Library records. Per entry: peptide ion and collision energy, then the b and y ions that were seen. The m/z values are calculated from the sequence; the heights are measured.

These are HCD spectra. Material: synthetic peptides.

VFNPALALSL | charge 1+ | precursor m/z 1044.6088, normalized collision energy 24
219.134   1 (y2)
247.144   1 (b2)
332.218   1 (y3)
361.187   4 (b3)
403.255   1 (y4)
458.240   2 (b4)
516.339   3 (y5)
529.277   14 (b5)
642.361   43 (b6)
684.429   38 (y7)
713.398   65 (b7)
798.472   18 (y8)
826.482   100 (b8)
913.514   35 (b9)

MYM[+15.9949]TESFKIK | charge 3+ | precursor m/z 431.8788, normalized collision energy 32
147.113   75 (y1)
260.197   53 (y2)
268.184   5 (y4++)
295.111   16 (b2)
311.700   10 (y5++)
388.292   47 (y3)
426.745   11 (y7++)
442.146   11 (b3)
500.263   22 (y8++)
535.360   42 (y4)
543.194   3 (b4)
581.794   14 (y9++)
622.392   92 (y5)
751.435   50 (y6)
852.483   100 (y7)
999.518   11 (y8)

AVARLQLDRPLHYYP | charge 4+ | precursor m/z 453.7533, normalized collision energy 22
116.071   45 (y1)
171.113   14 (b2)
279.134   9 (y2)
457.605   17 (b12+++)
511.960   28 (b13+++)
524.288   4 (y12+++)
547.967   100 (y13+++)
566.314   15 (b14+++)
580.990   23 (y14+++)
587.306   3 (y9++)
617.375   7 (b11++)
685.904   40 (b12++)
767.436   11 (b13++)

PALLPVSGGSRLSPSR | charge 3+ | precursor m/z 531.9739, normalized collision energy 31
169.097   20 (b2)
175.119   3 (y1)
282.181   27 (b3)
395.265   5 (b4)
446.236   1 (y4)
458.752   1 (y9++)
492.318   1 (b5)
502.268   2 (y10++)
551.802   2 (y11++)
559.320   1 (y5)
600.328   100 (y12++)
656.870   22 (y13++)
713.412   27 (y14++)
748.931   18 (y15++)

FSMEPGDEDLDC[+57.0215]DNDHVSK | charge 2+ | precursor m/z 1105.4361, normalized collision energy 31
147.113   5 (y1)
234.145   20 (y2)
235.108   21 (b2)
333.213   10 (y3)
366.148   8 (b3)
470.272   17 (y4)
495.191   15 (b4)
585.299   5 (y5)
699.342   15 (y6)
723.794   3 (y12++)
781.307   3 (y13++)
809.818   4 (y14++)
814.369   7 (y7)
858.344   100 (y15++)
922.866   2 (y16++)
974.400   23 (y8)
1089.427   28 (y9)
1202.511   18 (y10)
1317.538   15 (y11)
1446.580   8 (y12)
1561.607   4 (y13)
1618.629   8 (y14)
1715.681   44 (y15)

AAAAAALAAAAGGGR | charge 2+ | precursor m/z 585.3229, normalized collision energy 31
143.081   16 (b2)
175.119   11 (y1)
214.119   43 (b3)
285.156   41 (b4)
289.162   4 (y3)
346.183   22 (y4)
356.193   45 (b5)
417.220   22 (y5)
427.230   42 (b6)
488.258   40 (y6)
540.314   29 (b7)
559.295   62 (y7)
611.351   21 (b8)
630.332   100 (y8)
682.388   5 (b9)
743.416   56 (y9)
814.453   66 (y10)
885.490   45 (y11)
956.527   12 (y12)
1027.564   6 (y13)

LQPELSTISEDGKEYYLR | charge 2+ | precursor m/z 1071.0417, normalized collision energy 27
175.119   2 (y1)
242.150   9 (b2)
451.266   1 (y3)
468.245   2 (b4)
581.329   3 (b5)
614.330   3 (y4)
668.361   1 (b6)
743.372   2 (y5)
769.409   2 (b7)
780.881   1 (y13++)
837.423   4 (y14++)
882.493   3 (b8)
928.489   6 (y7)
950.470   100 (y16++)
1014.500   2 (y17++)
1043.516   4 (y8)
1172.558   2 (y9)
1213.595   1 (b11)
1259.590   10 (y10)
1372.674   3 (y11)
1473.722   3 (y12)
1560.754   3 (y13)
1673.838   1 (y14)
1899.933   2 (y16)

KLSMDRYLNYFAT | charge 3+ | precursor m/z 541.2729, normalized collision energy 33
120.066   100 (y1)
191.103   25 (y2)
242.186   5 (b2)
329.218   1 (b3)
338.171   1 (y3)
366.197   1 (b6++)
447.729   2 (b7++)
460.259   1 (b4)
504.271   6 (b8++)
561.292   55 (b9++)
575.286   1 (b5)
581.780   1 (y9++)
642.824   60 (b10++)
716.358   13 (b11++)
731.387   1 (b6)
751.877   5 (b12++)
894.450   1 (b7)
1007.534   2 (b8)
1121.577   6 (b9)
1162.553   2 (y9)
1284.641   3 (b10)

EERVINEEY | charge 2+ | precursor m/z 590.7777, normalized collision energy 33
182.081   85 (y1)
259.092   10 (b2)
311.124   4 (y2)
371.198   2 (b6++)
415.194   18 (b3)
435.719   5 (b7++)
514.262   21 (b4)
627.346   37 (b5)
741.389   59 (b6)
870.432   100 (b7)
922.463   4 (y7)
999.474   70 (b8)

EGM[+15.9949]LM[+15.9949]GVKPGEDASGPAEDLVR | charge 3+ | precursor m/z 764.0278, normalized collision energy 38
175.119   100 (y1)
187.071   9 (b2)
274.187   8 (y2)
334.107   34 (b3)
387.271   65 (y3)
400.219   26 (y7++)
447.191   7 (b4)
502.298   39 (y4)
631.341   35 (y5)
702.378   52 (y6)
799.431   69 (y7)
856.452   60 (y8)
943.484   61 (y9)
1014.521   37 (y10)
1129.548   12 (y11)
1315.612   10 (y13)
1412.665   51 (y14)

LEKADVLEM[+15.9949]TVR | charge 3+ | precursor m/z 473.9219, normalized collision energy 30
175.119   28 (y1)
243.134   19 (b2)
261.639   4 (y4++)
274.187   15 (y2)
279.150   8 (b5++)
326.160   4 (y5++)
328.684   3 (b6++)
371.229   20 (b3)
375.235   46 (y3)
382.702   8 (y6++)
442.266   7 (b4)
449.748   3 (b8++)
522.270   71 (y4)
523.265   14 (b9++)
525.268   7 (y9++)
557.293   32 (b5)
589.316   17 (y10++)
651.313   100 (y5)
653.837   8 (y11++)
656.361   95 (b6)
764.397   18 (y6)
769.445   17 (b7)
863.466   3 (y7)
898.488   4 (b8)
978.492   3 (y8)
1049.530   6 (y9)

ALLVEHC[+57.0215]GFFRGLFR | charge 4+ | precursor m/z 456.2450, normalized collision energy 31
175.119   16 (y1)
185.128   16 (b2)
298.213   2 (b3)
322.187   7 (y2)
432.885   37 (y10+++)
475.900   8 (y11+++)
492.293   4 (y4)
500.280   14 (y8++)
508.922   33 (y12+++)
546.617   34 (y13+++)
580.295   53 (y9++)
648.825   64 (y10++)
713.346   100 (y11++)
762.880   30 (y12++)

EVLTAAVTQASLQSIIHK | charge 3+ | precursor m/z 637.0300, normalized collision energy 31
147.113   59 (y1)
229.118   93 (b2)
284.172   26 (y2)
342.202   32 (b3)
397.256   20 (y3)
562.825   14 (y10++)
597.372   32 (y5)
613.349   65 (y11++)
662.883   46 (y12++)
698.401   54 (y13++)
725.430   37 (y6)
733.920   94 (y14++)
784.444   100 (y15++)
838.515   31 (y7)
840.986   51 (y16++)
925.547   54 (y8)
996.584   65 (y9)
1124.642   21 (y10)
1225.690   53 (y11)

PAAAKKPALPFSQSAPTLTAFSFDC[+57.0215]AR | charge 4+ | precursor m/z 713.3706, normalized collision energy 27
169.097   14 (b2)
175.119   8 (y1)
240.134   7 (b3)
246.156   5 (y2)
311.171   7 (b4)
334.645   3 (y5++)
378.161   3 (y6++)
406.187   22 (y3)
424.771   8 (b9++)
439.266   4 (b5)
451.695   19 (y7++)
473.298   4 (b10++)
487.213   3 (y8++)
489.277   4 (b15+++)
521.214   34 (y4)
521.628   3 (b16+++)
537.737   3 (y9++)
546.832   6 (b11++)
555.310   16 (b17+++)
626.688   15 (b19+++)
650.367   7 (b20+++)
654.377   9 (b13++)
668.282   56 (y5)
693.330   10 (y12++)
697.893   12 (b14++)
728.400   5 (b22+++)
733.412   70 (b15++)
755.314   100 (y6)
832.462   39 (b17++)
848.535   10 (b9)
889.004   20 (b18++)
902.383   85 (y7)
939.528   14 (b19++)
973.420   29 (y8)
975.046   24 (b20++)
1074.467   20 (y9)